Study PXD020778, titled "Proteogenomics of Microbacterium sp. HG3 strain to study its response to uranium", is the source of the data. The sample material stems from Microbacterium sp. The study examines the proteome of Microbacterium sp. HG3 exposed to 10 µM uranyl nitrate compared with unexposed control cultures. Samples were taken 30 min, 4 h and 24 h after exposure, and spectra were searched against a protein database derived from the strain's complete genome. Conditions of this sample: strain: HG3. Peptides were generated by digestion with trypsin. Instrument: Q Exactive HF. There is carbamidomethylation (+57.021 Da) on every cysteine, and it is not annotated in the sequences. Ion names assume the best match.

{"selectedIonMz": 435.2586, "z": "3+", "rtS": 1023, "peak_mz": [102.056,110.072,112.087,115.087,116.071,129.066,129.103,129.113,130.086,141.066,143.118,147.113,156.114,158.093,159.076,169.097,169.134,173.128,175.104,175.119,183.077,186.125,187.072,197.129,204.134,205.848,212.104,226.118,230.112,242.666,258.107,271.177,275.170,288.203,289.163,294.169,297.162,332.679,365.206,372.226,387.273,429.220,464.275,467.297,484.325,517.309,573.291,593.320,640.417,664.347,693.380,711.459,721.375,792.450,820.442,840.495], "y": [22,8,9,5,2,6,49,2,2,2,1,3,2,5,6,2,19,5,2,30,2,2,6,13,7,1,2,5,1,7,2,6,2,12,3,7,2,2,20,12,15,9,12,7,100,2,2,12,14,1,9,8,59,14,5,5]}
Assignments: y1 = 175.119, y2 = 288.203, y3 = 387.273, y4 = 484.325, y4++ = 242.666, y6 = 640.417, y7 = 711.459, y8 = 840.495, b2 = 294.169, b3 = 365.206, b4 = 464.275, b5 = 593.320, b5++ = 297.162, b6 = 664.347, b6++ = 332.679, b7 = 721.375, b8 = 820.442, y1-NH3 = 158.093, y2-NH3 = 271.177, y4-NH3 = 467.297, a1 = 129.113, a7 = 693.380, a8 = 792.450, internal AG = 129.066, internal VP-CO = 169.134, internal VP = 197.129, internal EAG = 258.107, imm. E = 102.056, imm. H = 110.072, imm. R-NH3 = 112.087
Proposed sequence: RHAVEAGVPVLR (secure, 99%)
Molecular formula: C57H98N20O15 | Monoisotopic mass: 1302.7521 Da | Precursor mass error: +1.5 ppm | Backbone bonds with an ion: 10 of 11 | Observed mass: 1302.754 Da | Order taken from the database: R1-H2